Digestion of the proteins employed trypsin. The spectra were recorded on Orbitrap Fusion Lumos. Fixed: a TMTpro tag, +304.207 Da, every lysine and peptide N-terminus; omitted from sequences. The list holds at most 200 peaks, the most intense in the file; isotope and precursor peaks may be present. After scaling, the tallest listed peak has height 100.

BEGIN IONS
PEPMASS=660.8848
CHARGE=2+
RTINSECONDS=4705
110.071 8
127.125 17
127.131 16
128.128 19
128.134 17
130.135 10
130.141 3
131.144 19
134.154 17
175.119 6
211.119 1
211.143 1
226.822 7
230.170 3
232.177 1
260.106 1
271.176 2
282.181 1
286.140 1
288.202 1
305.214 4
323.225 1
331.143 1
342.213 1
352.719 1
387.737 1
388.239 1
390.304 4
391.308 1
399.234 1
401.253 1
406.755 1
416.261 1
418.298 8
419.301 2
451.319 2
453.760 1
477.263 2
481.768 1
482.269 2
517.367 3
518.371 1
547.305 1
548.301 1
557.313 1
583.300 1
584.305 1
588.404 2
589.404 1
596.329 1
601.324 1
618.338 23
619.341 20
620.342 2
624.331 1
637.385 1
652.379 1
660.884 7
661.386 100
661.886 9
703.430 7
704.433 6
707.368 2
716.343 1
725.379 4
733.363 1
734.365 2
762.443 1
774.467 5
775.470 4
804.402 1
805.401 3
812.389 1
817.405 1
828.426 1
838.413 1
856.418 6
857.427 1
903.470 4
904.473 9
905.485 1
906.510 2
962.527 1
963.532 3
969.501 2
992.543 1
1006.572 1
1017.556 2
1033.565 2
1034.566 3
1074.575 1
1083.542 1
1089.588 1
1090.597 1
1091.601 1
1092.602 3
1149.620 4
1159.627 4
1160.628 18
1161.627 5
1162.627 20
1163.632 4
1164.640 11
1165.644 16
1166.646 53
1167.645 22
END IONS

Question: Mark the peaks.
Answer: [(175.119, "y1 +R"), (288.202, "y2 +L"), (416.261, "y4 +GA"), (547.305, "y5 +M"), (618.338, "y6 +A"), (733.363, "y7 +D"), (804.402, "y8 +A"), (903.470, "y9 +V"), (418.298, "b1 +I"), (517.367, "b2 +V"), (588.404, "b3 +A"), (703.430, "b4 +D"), (774.467, "b5 +A"), (962.527, "b7 +MG"), (1033.565, "b8 +A"), (271.176, "y2-17"), (342.213, "y3-17"), (399.234, "y4-17"), (716.343, "y7-17"), (390.304, "a1"), (660.884, "precursor(2+)"), (260.106, "int. AMG"), (286.140, "int. VAD"), (331.143, "int. AMGA"), (305.214, "cleaved tag"), (127.125, "tag reporter"), (127.131, "tag reporter"), (128.128, "tag reporter"), (128.134, "tag reporter"), (130.135, "tag reporter"), (130.141, "tag reporter"), (131.144, "tag reporter"), (134.154, "tag reporter"), (391.308, "a1 13C"), (419.301, "b1 13C"), (518.371, "b2 13C"), (589.404, "b3 13C"), (704.433, "b4 13C"), (775.470, "b5 13C")]

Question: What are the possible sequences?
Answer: IVADAMGALR (confidence 0.99)

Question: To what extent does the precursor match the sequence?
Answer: Calculation gives m/z 660.8851, hence an error of -0.4 ppm.

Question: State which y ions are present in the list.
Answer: y1, y2, y4, y5, y6, y7, y8 and y9.

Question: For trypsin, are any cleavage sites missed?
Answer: The peptide contains none.